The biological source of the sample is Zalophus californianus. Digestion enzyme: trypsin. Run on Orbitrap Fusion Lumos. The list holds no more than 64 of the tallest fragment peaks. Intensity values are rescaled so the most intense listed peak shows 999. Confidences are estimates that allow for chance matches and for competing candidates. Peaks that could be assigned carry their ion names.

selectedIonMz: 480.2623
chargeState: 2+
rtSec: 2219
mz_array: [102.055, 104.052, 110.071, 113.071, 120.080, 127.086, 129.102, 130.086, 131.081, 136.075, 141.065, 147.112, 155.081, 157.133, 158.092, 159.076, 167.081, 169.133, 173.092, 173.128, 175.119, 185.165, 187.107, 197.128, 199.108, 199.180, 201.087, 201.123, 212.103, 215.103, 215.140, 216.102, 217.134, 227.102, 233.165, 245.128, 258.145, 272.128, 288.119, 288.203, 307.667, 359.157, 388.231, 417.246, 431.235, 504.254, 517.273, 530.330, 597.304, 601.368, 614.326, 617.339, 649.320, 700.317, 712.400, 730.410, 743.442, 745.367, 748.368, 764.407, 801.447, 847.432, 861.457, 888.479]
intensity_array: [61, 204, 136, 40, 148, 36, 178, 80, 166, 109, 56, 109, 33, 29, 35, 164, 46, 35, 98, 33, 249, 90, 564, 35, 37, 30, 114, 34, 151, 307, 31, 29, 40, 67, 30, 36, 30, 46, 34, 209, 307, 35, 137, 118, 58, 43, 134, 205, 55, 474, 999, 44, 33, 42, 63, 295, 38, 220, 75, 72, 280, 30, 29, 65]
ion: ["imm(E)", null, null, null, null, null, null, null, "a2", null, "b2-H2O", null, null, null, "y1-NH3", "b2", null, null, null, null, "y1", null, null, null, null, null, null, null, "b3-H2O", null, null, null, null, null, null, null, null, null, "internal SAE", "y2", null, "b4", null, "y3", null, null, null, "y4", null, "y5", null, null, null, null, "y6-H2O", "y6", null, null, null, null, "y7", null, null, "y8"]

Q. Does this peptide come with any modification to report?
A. The answer is no.

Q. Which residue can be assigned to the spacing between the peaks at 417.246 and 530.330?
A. Observed 113.084, residue mass 113.084, matched to leucine or isoleucine (L/I).

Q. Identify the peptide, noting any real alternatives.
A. ASAEALEIR
Chance of being right: 0.99
Apparently also in the isolation window: DVMPEVNR, charge 2, m/z 480.24; its peaks: b2 215.103, y3 388.231, y4 517.273, y5 614.326, y6 745.367